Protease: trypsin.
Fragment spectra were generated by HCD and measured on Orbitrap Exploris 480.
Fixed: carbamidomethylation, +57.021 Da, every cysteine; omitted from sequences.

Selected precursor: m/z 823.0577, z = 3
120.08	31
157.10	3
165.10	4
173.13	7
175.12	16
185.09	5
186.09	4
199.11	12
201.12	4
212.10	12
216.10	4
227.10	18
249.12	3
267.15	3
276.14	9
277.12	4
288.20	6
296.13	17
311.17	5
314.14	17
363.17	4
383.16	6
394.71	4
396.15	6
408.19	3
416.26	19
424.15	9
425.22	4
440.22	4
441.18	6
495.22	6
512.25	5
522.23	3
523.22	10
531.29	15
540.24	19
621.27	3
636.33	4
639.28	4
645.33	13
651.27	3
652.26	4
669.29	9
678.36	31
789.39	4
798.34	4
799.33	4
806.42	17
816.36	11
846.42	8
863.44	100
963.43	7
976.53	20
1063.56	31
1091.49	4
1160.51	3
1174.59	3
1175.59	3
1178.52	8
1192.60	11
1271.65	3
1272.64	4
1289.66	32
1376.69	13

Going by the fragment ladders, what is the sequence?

A precursor at m/z 823.0577 with charge 3+ means a neutral mass of 2466.151 Da.

We read the y series from the C-terminus, starting from water plus a proton (19.018):
y1 175.12: +156.10 = R
y2 288.20: +113.08 = L/I
y3 416.26: +128.06 = Q
y4 531.29: +115.03 = D
y5 678.36: +147.07 = F
y6 806.42: +128.06 = Q
y7 863.44: +57.02 = G
y8 976.53: +113.09 = L/I
y9 1063.56: +87.03 = S
y10 1192.60: +129.04 = E
y11 1289.66: +97.06 = P
y12 1376.69: +87.03 = S
Spacing between the final y ion and MH+: 1090.47 = a gap, not read here

b series, N-terminal end first, starting from the mass of a proton (1.007):
b ion 441.18: +440.17 = a gap, not read here
b ion 540.24: +99.06 = V
b ion 669.29: +129.05 = E
b ion 816.36: +147.07 = F
b ion 963.43: +147.07 = F
b ion 1091.49: +128.06 = Q
b ion 1178.52: +87.03 = S

That gives [440.17 Da]VEFFQSPESLGQFDQLR; these steps do not settle the rest. Each L may be isoleucine.

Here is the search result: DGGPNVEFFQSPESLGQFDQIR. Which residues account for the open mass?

Gap 440.17 -> DGGPN (440.166)
Calculated mass 2466.145 Da; observed 2466.151 Da.

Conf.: high
Ion assignments: y1 = 175.12, y2 = 288.20, y3 = 416.26, y4 = 531.29, y5 = 678.36, y6 = 806.42, y7 = 863.44, y8 = 976.53, y9 = 1063.56, y10 = 1192.60, y11 = 1289.66, y11(2+) = 645.33, y12 = 1376.69, b5 = 441.18, b6 = 540.24, b7 = 669.29, b8 = 816.36, b9 = 963.43, b10 = 1091.49, b11 = 1178.52, y6-NH3 = 789.39, y6-H2O(2+) = 394.71, y7-NH3 = 846.42, y10-H2O = 1174.59, y11-H2O = 1271.65, y11-H2O(2+) = 636.33, b5-NH3 = 424.15, b6-H2O = 522.23, b6-NH3 = 523.22, b7-H2O = 651.27, b7-NH3 = 652.26, b8-H2O = 798.34, b8-NH3 = 799.33, b11-H2O = 1160.51, a6 = 512.25, int(SP-CO) = 157.10, int(SL-CO) = 173.13, int(SP) = 185.09, int(GQ) = 186.09, int(PE-CO) = 199.11, int(SL) = 201.12, int(PN) = 212.10, int(QS) = 216.10, int(PE) = 227.10, int(EF-CO) = 249.12, int(FQ) = 276.14, int(EF) = 277.12, int(SPE-H2O) = 296.13, int(PNV) = 311.17, int(SPE) = 314.14, int(FQS) = 363.17, int(PNVE) = 440.22, imm. F = 120.08, y10-H2O+i = 1175.59